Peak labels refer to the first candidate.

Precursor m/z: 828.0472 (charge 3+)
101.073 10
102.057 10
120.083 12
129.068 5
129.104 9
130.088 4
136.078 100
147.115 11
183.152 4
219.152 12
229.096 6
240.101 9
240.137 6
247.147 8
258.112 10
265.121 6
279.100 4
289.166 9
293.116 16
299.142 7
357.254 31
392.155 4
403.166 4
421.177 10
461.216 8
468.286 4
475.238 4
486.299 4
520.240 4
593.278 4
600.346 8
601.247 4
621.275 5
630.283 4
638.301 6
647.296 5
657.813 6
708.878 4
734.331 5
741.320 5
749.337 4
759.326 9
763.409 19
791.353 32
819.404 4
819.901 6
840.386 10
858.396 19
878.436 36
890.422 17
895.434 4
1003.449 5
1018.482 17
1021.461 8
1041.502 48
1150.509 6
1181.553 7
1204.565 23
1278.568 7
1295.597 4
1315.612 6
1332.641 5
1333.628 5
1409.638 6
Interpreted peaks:
147.115 y1 +K
357.254 y3 +PI
486.299 y4 +E
600.346 y5 +N
763.409 y6 +Y
878.436 y7 +D
1041.502 y8 +Y
1204.565 y9 +Y
630.283 b5
759.326 b6 +E
858.396 b7 +V
1021.461 b8 +Y
1150.509 b9 +E
1278.568 b10 +Q
129.104 y1-18
130.088 y1-17
468.286 y4-18
1315.612 y10-17
657.813 y10-18^2
240.137 b2-18
741.320 b6-18
840.386 b7-18
1003.449 b8-18
102.057 a1
240.101 EQ-18 internal
258.112 EQ internal
265.121 YE-28 internal
279.100 YD internal
293.116 YE internal
403.166 YEQ-18 internal
421.177 YEQ internal
101.073 Imm-Q
136.078 Imm-Y
Plausible peptides:
- EKDEQEVYEQYYDYNEPIK - 99%
Modified residues: none
Chemical formula: C111H156N24O41
Mass error: +13.6 ppm
Intensity explained: 68%
Bonds covered: 13 of 18
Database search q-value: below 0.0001
From protein: RNA-binding transcriptional accessory protein (C122C_1208, A0A9Q3SXN7)
Position in protein: 204-222
Species: Leuconostoc gasicomitatum
Observed mass: 2481.120 Da

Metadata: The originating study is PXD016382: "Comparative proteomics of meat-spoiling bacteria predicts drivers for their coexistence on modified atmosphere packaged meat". Experimental condition: material: bacterial cells; medium: meat simulation medium; time: exponential growth phase. Proteolytic enzyme: trypsin. Acquisition: HCD on Q Exactive HF-X.